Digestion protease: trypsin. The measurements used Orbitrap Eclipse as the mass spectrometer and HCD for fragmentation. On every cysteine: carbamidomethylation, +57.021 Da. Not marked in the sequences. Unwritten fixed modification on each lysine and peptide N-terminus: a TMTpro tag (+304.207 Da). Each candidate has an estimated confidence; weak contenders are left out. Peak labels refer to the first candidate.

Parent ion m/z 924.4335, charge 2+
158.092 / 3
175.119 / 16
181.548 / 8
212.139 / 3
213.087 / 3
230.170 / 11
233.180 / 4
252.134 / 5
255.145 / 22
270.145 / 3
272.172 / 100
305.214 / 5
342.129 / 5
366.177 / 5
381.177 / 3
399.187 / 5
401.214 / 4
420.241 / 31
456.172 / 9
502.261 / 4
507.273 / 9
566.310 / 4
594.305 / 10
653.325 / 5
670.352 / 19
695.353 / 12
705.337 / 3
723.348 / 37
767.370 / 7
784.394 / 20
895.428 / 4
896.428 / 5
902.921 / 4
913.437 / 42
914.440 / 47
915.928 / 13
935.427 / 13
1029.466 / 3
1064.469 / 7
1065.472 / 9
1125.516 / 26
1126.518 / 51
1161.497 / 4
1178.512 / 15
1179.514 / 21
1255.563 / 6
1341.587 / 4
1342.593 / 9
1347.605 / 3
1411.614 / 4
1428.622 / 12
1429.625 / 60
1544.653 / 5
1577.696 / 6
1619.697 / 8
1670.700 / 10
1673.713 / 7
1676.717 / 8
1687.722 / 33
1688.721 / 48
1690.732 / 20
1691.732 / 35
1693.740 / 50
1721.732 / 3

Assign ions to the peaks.
175.119 → y1 +R
272.172 → y2 +P
401.214 → y3 +E
502.261 → y4 +T
670.352 → y6 +PA
784.394 → y7 +N
913.437 → y8 +E
1125.516 → y10 +PD
1341.587 → y12 +SE
1428.622 → y13 +S
420.241 → b1 +D
507.273 → b2 +S
594.305 → b3 +S
723.348 → b4 +E
935.427 → b6 +PD
1064.469 → b7 +E
1178.512 → b8 +N
158.092 → y1-NH3
255.145 → y2-NH3
653.325 → y6-NH3
767.370 → y7-NH3
895.428 → y8-H2O
705.337 → b4-H2O
566.310 → a3
695.353 → a4
213.087 → internal PD
252.134 → internal PAT-H2O
270.145 → internal PAT
342.129 → internal EPD
399.187 → internal PATE
456.172 → internal PDEN
305.214 → tag ion
896.428 → y8-H2O M+1
914.440 → y8 M+1
1065.472 → b7 M+1
1179.514 → b8 M+1

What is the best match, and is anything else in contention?
1) DSSEPDENPATEPR | 0.99